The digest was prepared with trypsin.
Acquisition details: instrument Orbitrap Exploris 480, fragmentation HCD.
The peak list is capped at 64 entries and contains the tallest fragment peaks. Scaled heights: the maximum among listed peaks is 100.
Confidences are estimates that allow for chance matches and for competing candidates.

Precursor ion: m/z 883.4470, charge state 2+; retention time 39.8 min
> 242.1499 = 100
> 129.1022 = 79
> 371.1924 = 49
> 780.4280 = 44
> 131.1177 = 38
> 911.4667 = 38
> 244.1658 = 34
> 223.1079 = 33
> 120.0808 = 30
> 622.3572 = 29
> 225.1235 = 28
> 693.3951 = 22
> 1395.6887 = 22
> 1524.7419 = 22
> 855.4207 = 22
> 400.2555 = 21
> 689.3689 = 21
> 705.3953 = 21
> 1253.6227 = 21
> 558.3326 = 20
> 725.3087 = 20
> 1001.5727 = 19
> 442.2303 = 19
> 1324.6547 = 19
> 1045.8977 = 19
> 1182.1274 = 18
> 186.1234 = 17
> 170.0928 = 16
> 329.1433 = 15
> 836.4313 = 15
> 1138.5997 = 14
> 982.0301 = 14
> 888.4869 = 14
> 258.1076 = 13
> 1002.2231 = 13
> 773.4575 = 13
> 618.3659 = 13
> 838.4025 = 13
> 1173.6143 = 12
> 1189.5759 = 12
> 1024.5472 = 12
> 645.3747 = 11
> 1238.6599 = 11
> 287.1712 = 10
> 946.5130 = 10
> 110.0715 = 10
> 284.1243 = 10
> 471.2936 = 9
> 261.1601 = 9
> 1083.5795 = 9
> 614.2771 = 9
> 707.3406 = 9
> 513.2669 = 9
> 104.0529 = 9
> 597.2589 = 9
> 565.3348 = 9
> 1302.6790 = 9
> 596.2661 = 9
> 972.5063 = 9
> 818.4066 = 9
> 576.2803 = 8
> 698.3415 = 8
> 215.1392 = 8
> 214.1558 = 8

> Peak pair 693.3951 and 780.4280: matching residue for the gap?
The interval measures 87.0329 and matches serine (S), residue mass 87.0320.

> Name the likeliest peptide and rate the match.
LQEAADNLMSAGKTLFG - firm

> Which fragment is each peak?
223.1079 y2 | 565.3348 y5 | 622.3572 y6 | 693.3951 y7 | 780.4280 y8 | 911.4667 y9 | 1024.5472 y10 | 1138.5997 y11 | 1253.6227 y12 | 1324.6547 y13 | 1395.6887 y14 | 1524.7419 y15 | 242.1499 b2 | 371.1924 b3 | 442.2303 b4 | 513.2669 b5 | 855.4207 b8 | 225.1235 b2-NH3 | 725.3087 b7-NH3 | 838.4025 b8-NH3 | 707.3406 b14-NH3 2+ | 214.1558 a2 | 186.1234 internal-GK | 215.1392 internal-TL | 258.1076 internal-QE | 261.1601 internal-LF | 287.1712 internal-GKT | 329.1433 internal-QEA | 400.2555 internal-GKTL | 104.0529 Imm-M | 120.0808 Imm-F

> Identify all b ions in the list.
b2, b3, b4, b5 and b8.